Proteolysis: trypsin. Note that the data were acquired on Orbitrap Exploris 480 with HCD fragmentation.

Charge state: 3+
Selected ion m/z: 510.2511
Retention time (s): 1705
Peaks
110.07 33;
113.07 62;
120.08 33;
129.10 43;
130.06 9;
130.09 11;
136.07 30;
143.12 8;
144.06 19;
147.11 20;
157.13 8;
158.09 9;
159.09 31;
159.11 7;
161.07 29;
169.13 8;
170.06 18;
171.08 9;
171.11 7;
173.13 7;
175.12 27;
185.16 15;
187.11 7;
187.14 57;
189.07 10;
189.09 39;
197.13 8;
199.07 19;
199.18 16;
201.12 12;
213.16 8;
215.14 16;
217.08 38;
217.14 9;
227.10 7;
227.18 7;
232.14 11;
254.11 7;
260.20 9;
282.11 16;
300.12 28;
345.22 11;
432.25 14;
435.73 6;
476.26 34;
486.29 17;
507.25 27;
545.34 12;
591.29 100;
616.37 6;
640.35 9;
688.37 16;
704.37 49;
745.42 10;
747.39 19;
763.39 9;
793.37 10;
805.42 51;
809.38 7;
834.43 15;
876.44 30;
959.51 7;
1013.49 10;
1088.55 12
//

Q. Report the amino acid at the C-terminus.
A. Arginine [R].

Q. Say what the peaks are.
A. y1 +R = 175.12, y4 +ASV = 432.25, y5 +I = 545.34, y7 +SD = 747.39, y8 +E = 876.44, y9 +H = 1013.49, y9++ = 507.25, b2 +GM = 189.07, y1-NH3 = 158.09, a2 = 161.07, imm(H) = 110.07

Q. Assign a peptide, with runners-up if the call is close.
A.
1. GMVDIHESDIASVR	99%

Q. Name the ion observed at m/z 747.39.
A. The ion observed at m/z 747.39 is y7. It represents the last 7 residues (SDIASVR), charge 1+.

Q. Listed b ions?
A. b2.

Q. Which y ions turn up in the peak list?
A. y1, y4, y5, y7, y8 and y9.

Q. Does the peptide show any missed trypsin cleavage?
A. Missed cleavages: none.